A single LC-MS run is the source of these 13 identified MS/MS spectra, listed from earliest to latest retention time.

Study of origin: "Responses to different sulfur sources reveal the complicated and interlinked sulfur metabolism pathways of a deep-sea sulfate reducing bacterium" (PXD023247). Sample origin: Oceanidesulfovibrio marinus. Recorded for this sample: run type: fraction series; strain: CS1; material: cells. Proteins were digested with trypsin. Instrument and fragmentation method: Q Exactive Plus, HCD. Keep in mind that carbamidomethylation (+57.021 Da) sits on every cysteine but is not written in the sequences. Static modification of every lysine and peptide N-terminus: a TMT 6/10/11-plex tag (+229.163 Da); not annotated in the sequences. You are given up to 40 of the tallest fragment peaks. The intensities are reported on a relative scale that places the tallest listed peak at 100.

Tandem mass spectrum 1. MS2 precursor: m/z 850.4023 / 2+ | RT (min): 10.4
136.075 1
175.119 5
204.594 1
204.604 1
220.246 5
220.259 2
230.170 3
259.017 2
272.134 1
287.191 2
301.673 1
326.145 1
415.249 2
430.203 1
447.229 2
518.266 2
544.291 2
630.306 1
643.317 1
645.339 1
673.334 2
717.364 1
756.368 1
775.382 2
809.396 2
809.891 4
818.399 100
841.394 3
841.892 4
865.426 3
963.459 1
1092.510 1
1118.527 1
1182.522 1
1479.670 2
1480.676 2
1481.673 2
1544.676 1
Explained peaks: immonium Y (136.075) | y1 (175.119) | cleaved tag (230.170) | y2-NH3 (272.134) | b1 (287.191) | b2 (415.249) | y4-NH3 (430.203) | y4 (447.229) | y5 (518.266) | b3 (544.291) | a4 (645.339) | b4 (673.334) | y7 (717.364) | b5-CH4SO (756.368) | prec-CH4SO++ (818.399) | prec-H2O++ (841.394) | prec-H2O++ iso1 (841.892) | y9-CH4SO (963.459) | y10-CH4SO (1092.510) | b8-CH4SO (1118.527) | b8 (1182.522)
Peptide call: GQEEM[+15.9949]YAQASANR
P(correct): 99%
Precursor mass error: +3.9 ppm
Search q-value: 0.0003
Residues the ladder does not order: M5-Y6, A7-Q8, S10-N12

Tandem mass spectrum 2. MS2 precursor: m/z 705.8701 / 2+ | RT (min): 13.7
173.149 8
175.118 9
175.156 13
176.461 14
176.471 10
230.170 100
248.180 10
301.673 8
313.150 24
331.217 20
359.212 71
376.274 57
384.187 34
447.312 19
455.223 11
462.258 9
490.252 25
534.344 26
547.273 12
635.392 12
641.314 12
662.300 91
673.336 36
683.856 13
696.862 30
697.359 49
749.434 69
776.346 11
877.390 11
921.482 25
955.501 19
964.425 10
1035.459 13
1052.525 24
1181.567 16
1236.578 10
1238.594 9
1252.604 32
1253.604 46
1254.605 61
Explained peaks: cleaved tag (230.170) | a1 (331.217) | b1 (359.212) | y1 (376.274) | y2 (447.312) | a2 (462.258) | b2 (490.252) | y3 (534.344) | b3 (547.273) | y4 (635.392) | b4 (662.300) | prec-H2O++ (696.862) | prec-NH3++ (697.359) | y5 (749.434) | b5 (776.346) | b6 (877.390) | y7 (921.482) | b7 (964.425) | b8 (1035.459) | y8 (1052.525)
Peptide call: EMGDNTSAK
P(correct): 99%
Precursor mass error: +2.1 ppm
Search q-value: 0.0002
Residues the ladder does not order: none

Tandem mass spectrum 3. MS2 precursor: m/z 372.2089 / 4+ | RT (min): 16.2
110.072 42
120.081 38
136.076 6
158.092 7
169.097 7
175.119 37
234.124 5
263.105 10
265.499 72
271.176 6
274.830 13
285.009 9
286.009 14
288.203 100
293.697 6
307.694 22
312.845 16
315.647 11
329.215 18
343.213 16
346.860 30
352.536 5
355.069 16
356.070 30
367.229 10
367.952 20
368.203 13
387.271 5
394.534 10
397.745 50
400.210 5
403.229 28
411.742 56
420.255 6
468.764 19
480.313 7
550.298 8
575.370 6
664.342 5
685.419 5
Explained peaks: immonium H (110.072) | immonium F (120.081) | y1-NH3 (158.092) | y1 (175.119) | y2-NH3 (271.176) | b5+++ (274.830) | y2 (288.203) | b3++ (307.694) | b6+++ (312.845) | b4++ (343.213) | prec-NH3++++ (367.952) | prec-NH3++++ iso1 (368.203) | b8+++ (400.210) | y3 (403.229) | b5++ (411.742) | b6++ (468.764) | y4 (550.298) | y5 (664.342) | b4 (685.419)
Peptide call: RVEAHNFDIR
P(correct): 99%
Precursor mass error: +0.9 ppm
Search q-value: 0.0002
Residues the ladder does not order: R1-E3

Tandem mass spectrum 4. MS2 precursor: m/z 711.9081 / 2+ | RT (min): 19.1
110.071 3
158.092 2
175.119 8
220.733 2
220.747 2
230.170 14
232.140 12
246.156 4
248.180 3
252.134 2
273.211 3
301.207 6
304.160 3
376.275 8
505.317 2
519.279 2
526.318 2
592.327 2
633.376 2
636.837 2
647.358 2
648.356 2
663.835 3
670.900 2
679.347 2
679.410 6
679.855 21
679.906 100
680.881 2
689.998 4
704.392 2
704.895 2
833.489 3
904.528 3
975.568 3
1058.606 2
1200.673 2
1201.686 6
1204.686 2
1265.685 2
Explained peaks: cleaved tag (230.170) | a1 (273.211) | b1 (301.207) | y1 (376.275) | y2 (505.317) | b3 (519.279) | b4-CH4SO (526.318) | y3 (633.376) | prec-CH4SO++ (679.906) | y5 (833.489) | y6 (904.528) | y7 (975.568) | y8-CH4SO (1058.606)
Peptide call: AM[+15.9949]AASLQEK
P(correct): 90%
Precursor mass error: +4.4 ppm
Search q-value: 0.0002
Residues the ladder does not order: S5-L6

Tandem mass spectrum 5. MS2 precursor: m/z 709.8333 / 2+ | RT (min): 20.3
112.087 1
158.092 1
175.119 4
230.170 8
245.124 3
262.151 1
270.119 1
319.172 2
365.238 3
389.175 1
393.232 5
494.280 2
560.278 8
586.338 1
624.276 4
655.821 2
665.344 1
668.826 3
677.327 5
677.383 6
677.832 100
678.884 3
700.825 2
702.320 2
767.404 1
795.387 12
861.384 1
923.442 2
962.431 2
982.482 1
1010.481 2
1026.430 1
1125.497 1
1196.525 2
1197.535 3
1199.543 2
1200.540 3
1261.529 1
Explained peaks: immonium R-NH3 (112.087) | y1-NH3 (158.092) | y1 (175.119) | cleaved tag (230.170) | y2-NH3 (245.124) | y2 (262.151) | a1 (365.238) | b1 (393.232) | b2 (494.280) | y5-CH4SO (560.278) | y5 (624.276) | prec-CH4SO++ (677.832) | prec-H2O++ (700.825) | b4 (795.387) | y7-CH4SO (861.384) | b5 (923.442) | y8-CH4SO (962.431) | a6 (982.482) | b6 (1010.481) | y8 (1026.430)
Peptide call: YTWDQSM[+15.9949]SR
P(correct): 99%
Precursor mass error: +1.5 ppm
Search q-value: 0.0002
Residues the ladder does not order: W3-D4

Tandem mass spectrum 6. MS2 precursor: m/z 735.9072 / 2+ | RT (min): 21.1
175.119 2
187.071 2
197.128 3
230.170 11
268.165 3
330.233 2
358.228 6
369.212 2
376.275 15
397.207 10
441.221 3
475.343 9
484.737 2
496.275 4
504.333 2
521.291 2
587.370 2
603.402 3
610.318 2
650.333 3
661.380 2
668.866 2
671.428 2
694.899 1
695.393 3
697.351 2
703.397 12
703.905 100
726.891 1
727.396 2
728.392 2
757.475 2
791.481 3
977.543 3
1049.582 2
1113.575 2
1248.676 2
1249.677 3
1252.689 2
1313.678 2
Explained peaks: cleaved tag (230.170) | a1 (330.233) | b1 (358.228) | y1 (376.275) | y2 (504.333) | b2 (521.291) | y3-CH4SO (587.370) | b3 (650.333) | prec-CH4SO++ (703.905) | prec-H2O++ (726.891) | prec-NH3++ (727.396) | y5-CH4SO (757.475) | y7-CH4SO (1049.582) | y7 (1113.575)
Peptide call: QYEGLM[+15.9949]QK
P(correct): 90%
Precursor mass error: +3.0 ppm
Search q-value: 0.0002
Residues the ladder does not order: G4-M6

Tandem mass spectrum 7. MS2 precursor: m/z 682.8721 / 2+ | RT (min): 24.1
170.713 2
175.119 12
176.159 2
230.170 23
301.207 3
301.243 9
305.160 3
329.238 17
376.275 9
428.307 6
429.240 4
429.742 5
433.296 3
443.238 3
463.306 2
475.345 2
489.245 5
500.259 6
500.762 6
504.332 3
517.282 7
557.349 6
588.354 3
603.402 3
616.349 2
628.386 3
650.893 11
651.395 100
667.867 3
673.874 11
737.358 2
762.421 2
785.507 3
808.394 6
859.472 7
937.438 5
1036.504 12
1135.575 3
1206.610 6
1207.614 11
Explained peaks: y1 (175.119) | cleaved tag (230.170) | a1 (301.243) | y2-NH3 (305.160) | b1 (329.238) | b2 (428.307) | y4-NH3 (489.245) | b3 (557.349) | b4 (628.386) | y7 (737.358) | y8 (808.394) | b7 (859.472) | y9 (937.438) | y10 (1036.504)
Peptide call: VVEASGSPSFR
P(correct): 99%
Precursor mass error: -0.2 ppm
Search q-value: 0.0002
Residues the ladder does not order: S5-S7, P8-F10
Probable second peptide in the scan: ATDVM[+15.9949]VAGK, charge 2, m/z 683.39; its peaks: y1 (376.275) | y2 (433.296) | y3 (504.332) | b3 (517.282) | y4 (603.402) | b4 (616.349)

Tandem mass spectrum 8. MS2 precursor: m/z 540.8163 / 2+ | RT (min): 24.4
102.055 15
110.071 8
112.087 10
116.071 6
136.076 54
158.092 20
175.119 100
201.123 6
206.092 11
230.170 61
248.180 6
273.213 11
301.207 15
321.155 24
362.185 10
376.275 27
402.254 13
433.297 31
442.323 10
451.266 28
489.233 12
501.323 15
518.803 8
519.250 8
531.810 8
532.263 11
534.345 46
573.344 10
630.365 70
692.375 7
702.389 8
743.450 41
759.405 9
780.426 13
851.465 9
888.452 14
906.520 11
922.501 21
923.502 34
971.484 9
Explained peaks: immonium E (102.055) | immonium R-NH3 (112.087) | immonium Y (136.076) | y1-NH3 (158.092) | y1 (175.119) | internal TV (201.123) | cleaved tag (230.170) | a1 (273.213) | b1 (301.207) | y2-NH3 (321.155) | b2 (402.254) | y3 (451.266) | b3 (501.323) | prec-H2O++ (531.810) | b4 (630.365) | b5 (743.450) | y6 (780.426) | b6 (906.520)
Peptide call: ATVELYR
P(correct): 99%
Precursor mass error: +0.2 ppm
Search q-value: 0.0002
Residues the ladder does not order: none

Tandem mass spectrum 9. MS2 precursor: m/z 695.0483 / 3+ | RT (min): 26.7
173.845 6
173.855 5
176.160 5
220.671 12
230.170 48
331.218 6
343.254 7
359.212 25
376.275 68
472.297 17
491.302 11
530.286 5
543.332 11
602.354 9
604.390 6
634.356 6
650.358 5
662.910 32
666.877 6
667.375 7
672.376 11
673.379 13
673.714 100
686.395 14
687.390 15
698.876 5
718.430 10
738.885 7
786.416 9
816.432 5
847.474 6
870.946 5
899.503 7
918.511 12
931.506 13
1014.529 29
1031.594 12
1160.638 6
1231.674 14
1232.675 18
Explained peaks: cleaved tag (230.170) | b1 (343.254) | y1 (376.275) | b8++ (530.286) | y8-CH4SO++ (602.354) | y8++ (634.356) | y9-CH4SO++ (666.877) | y9-CH4SO++ iso1 (667.375) | prec-CH4SO+++ (673.714) | b5 (687.390) | y9++ (698.876) | b6 (816.432) | y13++ (870.946)
Peptide call: IAASDESRPQM[+15.9949]YLK
P(correct): 90%
Precursor mass error: +2.2 ppm
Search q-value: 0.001
Residues the ladder does not order: A2-D5, S7-R8, P9-L13
Probable second peptide in the scan: ELAENIDK, charge 2, m/z 695.40; its peaks: b2 (472.297) | y2 (491.302) | b3 (543.332) | y3 (604.390) | b4 (672.376) | y4 (718.430) | b5 (786.416) | y5 (847.474) | b6 (899.503) | y6 (918.511) | b7 (1014.529) | y7 (1031.594)

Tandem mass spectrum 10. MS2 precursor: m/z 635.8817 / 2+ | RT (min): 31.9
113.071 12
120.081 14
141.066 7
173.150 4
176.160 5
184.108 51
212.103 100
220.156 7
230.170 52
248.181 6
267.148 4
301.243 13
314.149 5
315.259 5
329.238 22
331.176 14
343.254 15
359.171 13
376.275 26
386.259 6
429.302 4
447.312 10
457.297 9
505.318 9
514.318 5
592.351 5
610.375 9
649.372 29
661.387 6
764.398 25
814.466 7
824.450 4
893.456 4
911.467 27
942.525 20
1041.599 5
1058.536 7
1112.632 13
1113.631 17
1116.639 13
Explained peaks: immonium F (120.081) | cleaved tag (230.170) | a1 (301.243) | b1 (329.238) | y1 (376.275) | b2 (386.259) | a3 (429.302) | y2 (447.312) | b3 (457.297) | b4 (514.318) | y3 (610.375) | b5 (661.387) | y5 (814.466) | b6 (824.450) | y7 (942.525)
Peptide call: VGAGFYAK
P(correct): 99%
Precursor mass error: +0.1 ppm
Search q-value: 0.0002
Residues the ladder does not order: none

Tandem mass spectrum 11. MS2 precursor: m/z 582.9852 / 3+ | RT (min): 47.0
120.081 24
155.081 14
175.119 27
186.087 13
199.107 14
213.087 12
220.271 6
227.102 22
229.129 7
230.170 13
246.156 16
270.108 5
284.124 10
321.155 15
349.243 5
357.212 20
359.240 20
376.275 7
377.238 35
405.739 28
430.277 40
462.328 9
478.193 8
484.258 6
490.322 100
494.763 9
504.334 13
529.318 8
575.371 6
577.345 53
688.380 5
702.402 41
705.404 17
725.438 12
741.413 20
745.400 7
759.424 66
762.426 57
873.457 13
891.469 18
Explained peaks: immonium F (120.081) | internal GP (155.081) | y1 (175.119) | internal GQ (186.087) | internal PE-CO (199.107) | internal PD (213.087) | internal PE (227.102) | y2-NH3 (229.129) | cleaved tag (230.170) | y2 (246.156) | internal PDG (270.108) | internal GPE (284.124) | a1 (349.243) | y3 (359.240) | b1 (377.238) | y4 (430.277) | a2 (462.328) | b2 (490.322) | y9++ (494.763) | y5 (577.345) | y6-NH3 (688.380) | b4 (702.402) | y6 (705.404) | b5-H2O (741.413) | y7-NH3 (745.400) | b5 (759.424) | y7 (762.426) | y8-H2O (873.457) | y8 (891.469)
Peptide call: FLPDGPEGQFALAR
P(correct): 99%
Precursor mass error: +2.0 ppm
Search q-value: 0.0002
Residues the ladder does not order: P3-D4

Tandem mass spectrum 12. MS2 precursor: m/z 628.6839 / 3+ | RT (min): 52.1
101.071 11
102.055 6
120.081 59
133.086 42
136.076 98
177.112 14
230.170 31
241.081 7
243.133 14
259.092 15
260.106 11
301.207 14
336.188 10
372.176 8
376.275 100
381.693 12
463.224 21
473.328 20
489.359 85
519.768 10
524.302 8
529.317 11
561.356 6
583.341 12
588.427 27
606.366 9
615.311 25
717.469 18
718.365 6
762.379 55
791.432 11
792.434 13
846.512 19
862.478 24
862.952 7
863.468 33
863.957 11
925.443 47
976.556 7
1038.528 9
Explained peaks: immonium E (102.055) | immonium F (120.081) | immonium Y (136.076) | cleaved tag (230.170) | internal EE-H2O (241.081) | internal IE (243.133) | internal EE (259.092) | b1 (301.207) | internal IEE (372.176) | y1 (376.275) | y2 (489.359) | y3 (588.427) | b4 (615.311) | y4 (717.469) | b5 (762.379) | y5 (846.512) | b6 (925.443) | b7 (1038.528)
Peptide call: APGCFYIEEVLK
P(correct): 99%
Precursor mass error: +1.6 ppm
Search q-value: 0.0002
Residues the ladder does not order: P2-C4

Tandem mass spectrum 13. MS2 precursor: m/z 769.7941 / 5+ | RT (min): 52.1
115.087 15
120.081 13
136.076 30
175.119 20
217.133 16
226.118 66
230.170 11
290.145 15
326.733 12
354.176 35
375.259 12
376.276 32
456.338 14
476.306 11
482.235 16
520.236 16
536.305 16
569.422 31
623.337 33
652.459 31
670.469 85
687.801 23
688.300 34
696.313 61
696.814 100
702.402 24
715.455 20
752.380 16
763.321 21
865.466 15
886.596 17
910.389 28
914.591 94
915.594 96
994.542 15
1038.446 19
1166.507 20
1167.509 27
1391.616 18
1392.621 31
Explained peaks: immonium F (120.081) | immonium Y (136.076) | cleaved tag (230.170) | y1 (376.276) | b2 (476.306) | y6-NH3++ (482.235) | y2 (536.305) | y3 (623.337) | b4 (702.402) | y4 (752.380) | b5 (865.466)
Peptide call: FVPEYAQCVEQFRPVSQQLLSEDLESCK
P(correct): 90%
Precursor mass error: +3.2 ppm
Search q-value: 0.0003
Residues the ladder does not order: F1-V2, P3-E4, A6-L24